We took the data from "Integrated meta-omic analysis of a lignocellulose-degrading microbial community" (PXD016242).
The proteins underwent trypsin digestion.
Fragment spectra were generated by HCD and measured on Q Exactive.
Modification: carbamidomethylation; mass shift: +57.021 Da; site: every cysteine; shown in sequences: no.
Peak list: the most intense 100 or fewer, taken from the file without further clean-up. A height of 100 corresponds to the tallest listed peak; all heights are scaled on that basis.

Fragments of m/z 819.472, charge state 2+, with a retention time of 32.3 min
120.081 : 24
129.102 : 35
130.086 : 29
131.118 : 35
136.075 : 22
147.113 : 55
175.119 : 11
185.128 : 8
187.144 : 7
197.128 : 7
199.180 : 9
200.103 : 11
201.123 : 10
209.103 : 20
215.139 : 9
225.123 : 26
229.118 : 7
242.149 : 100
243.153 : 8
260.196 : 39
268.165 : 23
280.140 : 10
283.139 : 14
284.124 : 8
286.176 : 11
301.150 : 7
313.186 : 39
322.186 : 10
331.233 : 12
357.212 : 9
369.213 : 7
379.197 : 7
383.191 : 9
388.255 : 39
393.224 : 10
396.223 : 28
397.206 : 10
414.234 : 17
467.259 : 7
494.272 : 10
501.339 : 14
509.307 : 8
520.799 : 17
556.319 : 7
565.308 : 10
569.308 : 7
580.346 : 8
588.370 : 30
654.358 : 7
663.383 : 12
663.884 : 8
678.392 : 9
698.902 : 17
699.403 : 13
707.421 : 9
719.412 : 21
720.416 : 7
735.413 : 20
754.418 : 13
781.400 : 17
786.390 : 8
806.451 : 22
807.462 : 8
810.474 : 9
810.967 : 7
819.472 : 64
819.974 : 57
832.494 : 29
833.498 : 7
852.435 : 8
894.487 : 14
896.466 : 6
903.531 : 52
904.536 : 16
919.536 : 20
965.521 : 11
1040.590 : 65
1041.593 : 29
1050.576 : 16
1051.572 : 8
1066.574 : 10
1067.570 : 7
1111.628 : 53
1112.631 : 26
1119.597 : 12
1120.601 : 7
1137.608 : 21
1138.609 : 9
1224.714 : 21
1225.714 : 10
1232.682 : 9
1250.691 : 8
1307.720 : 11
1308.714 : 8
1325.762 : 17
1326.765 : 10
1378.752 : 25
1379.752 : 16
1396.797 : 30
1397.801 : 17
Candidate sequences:
  LQATLAHALMSIGAIK (confident)
Bond coverage: 14 of 15 | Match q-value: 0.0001 | Protein match: Chorismate synthase (aroC, A3DDD8)
Peak assignments:
  242.15 b2
  1040.59 y10
  819.47 prec(2+)
  819.97 prec(2+) iso1
  147.11 y1
  1111.63 y11
  903.53 y9
  388.26 y4
  313.19 b3
  260.20 y2
  129.10 y1-18
  1396.80 y14
  588.37 y6
  1041.59 y10 iso1
  130.09 y1-17
  832.49 y8
  396.22 b4-18
  1112.63 y11 iso1
  225.12 b2-17
  1378.75 b14
  268.17 internal ATL-18
  806.45 b8
  1224.71 y12
  719.41 y7
  1137.61 b11
  735.41 b7
  209.10 internal AH
  919.54 b9
  698.90 y14(2+)
  1397.80 y14 iso1
  414.23 b4
  1325.76 y13
  520.80 y10(2+)
  904.54 y9 iso1
  1379.75 b14 iso1
  1050.58 b10
  501.34 y5
  283.14 internal QAT-18
  699.40 y14(2+) iso1
  754.42 y15-17(2+)
  1119.60 b11-18
  663.38 y13(2+)
  331.23 y3
  286.18 internal ATL
  1307.72 b13
  200.10 internal QA
  1225.71 y12 iso1
  397.21 b4-17
  201.12 internal SI
  322.19 internal LAH
  1326.77 y13 iso1
  280.14 internal AHA
  393.22 internal LAHA
  1232.68 b12-18
  707.42 a7
  215.14 internal TL
  810.47 prec-18(2+)
  1138.61 b11 iso1
  357.21 internal ATLA
  509.31 b5-18
  185.13 internal LA
  580.35 b6-18
  663.88 y13(2+) iso1
  243.15 b2 iso1
  1250.69 b12
  1051.57 b10 iso1
  1308.71 b13 iso1
  197.13 internal TL-18
  301.15 internal QAT
  833.50 y8 iso1
  720.42 y7 iso1
  569.31 b11(2+)
  1120.60 b11-18 iso1
  556.32 y11(2+)
  654.36 b13(2+)
  187.14 internal TL-28